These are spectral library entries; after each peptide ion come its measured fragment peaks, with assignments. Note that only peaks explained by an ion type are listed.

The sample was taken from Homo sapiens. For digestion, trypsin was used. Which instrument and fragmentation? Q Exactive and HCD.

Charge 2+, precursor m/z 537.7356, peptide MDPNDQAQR
87.056=3.7 <immonium N>
88.040=1.8 <immonium D>
104.053=27.6 <immonium M>
175.119=11.1 <y1>
184.108=4.4 <internal PN-CO>
212.103=15.2 <internal PN>
219.080=17.8 <a2>
247.074=12.4 <b2>
303.179=6.4 <y2>
327.130=8.6 <internal DPN>
374.216=11.0 <y3>
406.188=22.3 <y7-NH3++>
414.702=100.0 <y7++>
455.191=3.3 <internal PNDQ>
472.212=3.1 <y8++>
485.247=2.3 <y4-NH3>
502.273=15.0 <y4>
529.221=3.3 <prec-NH3++>
617.300=22.1 <y5>
714.318=4.6 <y6-NH3>
731.342=33.9 <y6>
811.365=2.1 <y7-NH3>
828.397=48.3 <y7>
943.422=4.8 <y8>
Confidence: near certain

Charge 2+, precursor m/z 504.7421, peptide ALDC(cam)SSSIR
112.087=2.1 <immonium R-NH3>
133.043=3.9 <immonium C(cam)>
157.134=100.0 <a2>
158.093=3.6 <y1-NH3>
173.129=5.1 <internal SI-CO>
175.119=31.4 <y1>
183.113=1.7 <internal SI-H2O>
185.128=27.2 <b2>
201.124=8.1 <internal SI>
229.118=6.9 <internal LD>
248.070=4.2 <internal C(cam)S>
271.177=1.8 <y2-NH3>
276.064=5.6 <internal DC(cam)>
288.204=2.7 <y2>
300.156=8.1 <b3>
355.168=5.5 <y6++>
375.235=4.6 <y3>
412.682=1.9 <y7++>
462.267=15.5 <y4>
469.229=3.0 <y8++>
531.286=1.5 <y5-H2O>
532.274=2.3 <y5-NH3>
549.299=35.2 <y5>
709.330=43.8 <y6>
806.348=6.8 <y7-H2O>
824.356=97.6 <y7>
937.440=2.2 <y8>
Confidence: near certain